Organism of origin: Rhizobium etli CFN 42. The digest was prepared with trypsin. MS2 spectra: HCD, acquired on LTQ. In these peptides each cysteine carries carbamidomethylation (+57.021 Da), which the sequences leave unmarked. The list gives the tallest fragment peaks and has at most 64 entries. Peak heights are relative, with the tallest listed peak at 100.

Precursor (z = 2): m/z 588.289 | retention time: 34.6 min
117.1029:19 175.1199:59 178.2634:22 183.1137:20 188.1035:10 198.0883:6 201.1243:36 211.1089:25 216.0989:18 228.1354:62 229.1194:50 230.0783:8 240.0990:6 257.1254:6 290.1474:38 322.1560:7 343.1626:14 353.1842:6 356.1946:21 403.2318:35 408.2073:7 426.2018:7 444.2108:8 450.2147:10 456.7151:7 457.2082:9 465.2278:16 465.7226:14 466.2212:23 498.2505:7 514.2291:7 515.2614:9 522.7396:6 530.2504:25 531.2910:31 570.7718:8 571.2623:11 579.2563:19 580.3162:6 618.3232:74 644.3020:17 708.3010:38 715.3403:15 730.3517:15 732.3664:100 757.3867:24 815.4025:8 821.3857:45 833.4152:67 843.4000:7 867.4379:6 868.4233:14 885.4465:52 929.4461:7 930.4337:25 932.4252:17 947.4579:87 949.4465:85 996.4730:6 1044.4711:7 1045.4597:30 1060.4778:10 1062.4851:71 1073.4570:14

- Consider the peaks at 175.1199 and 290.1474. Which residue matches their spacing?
  The gap comes to 115.0275. The residue that fits is aspartate (D), residue mass 115.0269.

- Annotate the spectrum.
  175.1199 = y1 | 290.1474 = y2 | 403.2318 = y3 | 531.2910 = y4 | 618.3232 = y5 | 732.3664 = y6 | 833.4152 = y7 | 947.4579 = y8 | 1062.4851 = y9 | 229.1194 = b2 | 343.1626 = b3 | 444.2108 = b4 | 715.3403 = y6-NH3 | 815.4025 = y7-H2O | 408.2073 = y7-H2O++ | 929.4461 = y8-H2O | 930.4337 = y8-NH3 | 465.2278 = y8-H2O++ | 465.7226 = y8-NH3++ | 1044.4711 = y9-H2O | 1045.4597 = y9-NH3 | 522.7396 = y9-H2O++ | 211.1089 = b2-H2O | 426.2018 = b4-H2O | 868.4233 = b8-H2O | 201.1243 = a2 | 188.1035 = internal NT-CO | 198.0883 = internal NT-H2O | 216.0989 = internal NT | 230.0783 = internal DN

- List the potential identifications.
  LDNTNSQIDR
Confidence in the match: confident, 99%
Likely co-fragmented peptide: VQQLEEQM(ox)R/2 at m/z 588.79, with 228.1354 = b2 | 322.1560 = y2 | 356.1946 = b3 | 450.2147 = y3 | 579.2563 = y4 | 708.3010 = y5 | 821.3857 = y6 | 949.4465 = y7